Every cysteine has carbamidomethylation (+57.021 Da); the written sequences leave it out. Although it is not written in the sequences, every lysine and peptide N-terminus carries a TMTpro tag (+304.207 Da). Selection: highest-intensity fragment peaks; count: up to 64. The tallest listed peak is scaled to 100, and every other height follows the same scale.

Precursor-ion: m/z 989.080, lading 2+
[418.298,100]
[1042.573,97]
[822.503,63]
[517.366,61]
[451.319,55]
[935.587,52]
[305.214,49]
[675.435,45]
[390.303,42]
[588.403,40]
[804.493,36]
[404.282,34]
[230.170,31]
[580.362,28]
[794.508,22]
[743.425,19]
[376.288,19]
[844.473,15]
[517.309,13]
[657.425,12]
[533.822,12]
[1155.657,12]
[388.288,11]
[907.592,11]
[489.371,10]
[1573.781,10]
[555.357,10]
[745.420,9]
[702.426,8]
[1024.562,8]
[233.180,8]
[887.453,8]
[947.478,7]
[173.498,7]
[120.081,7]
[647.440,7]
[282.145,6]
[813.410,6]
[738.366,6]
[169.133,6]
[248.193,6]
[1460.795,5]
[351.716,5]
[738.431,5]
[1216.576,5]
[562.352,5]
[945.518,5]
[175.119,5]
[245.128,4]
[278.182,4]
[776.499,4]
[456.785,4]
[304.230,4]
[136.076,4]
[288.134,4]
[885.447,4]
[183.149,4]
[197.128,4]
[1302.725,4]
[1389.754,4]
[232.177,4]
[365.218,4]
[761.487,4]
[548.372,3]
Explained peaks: 451.319 y1, 580.362 y2, 743.425 y3, 844.473 y4, 945.518 y5, 1042.573 y6, 1155.657 y7, 1302.725 y8, 1389.754 y9, 1460.795 y10, 418.298 b1, 517.366 b2, 588.403 b3, 675.435 b4, 822.503 b5, 935.587 b6, 562.352 y2-18, 1024.562 y6-18, 657.425 b4-18, 804.493 b5-18, 390.303 a1, 489.371 a2, 647.440 a4, 794.508 a5, 907.592 a6, 120.081 immonium F, 136.076 immonium Y, 305.214 tag ion
Proposed sequence: LVASFIPTTYEK (99%)
Chemical formula: C81[13C]14H151N15[15N]4O25
Bond coverage: 11 of 11
Protein's organism: Rattus norvegicus

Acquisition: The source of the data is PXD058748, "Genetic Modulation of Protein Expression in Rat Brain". The sample analysed here came from Rattus norvegicus. The sample: material: whole brain. Protease for the digest: trypsin. Fragment spectra were generated by HCD and measured on Orbitrap Fusion.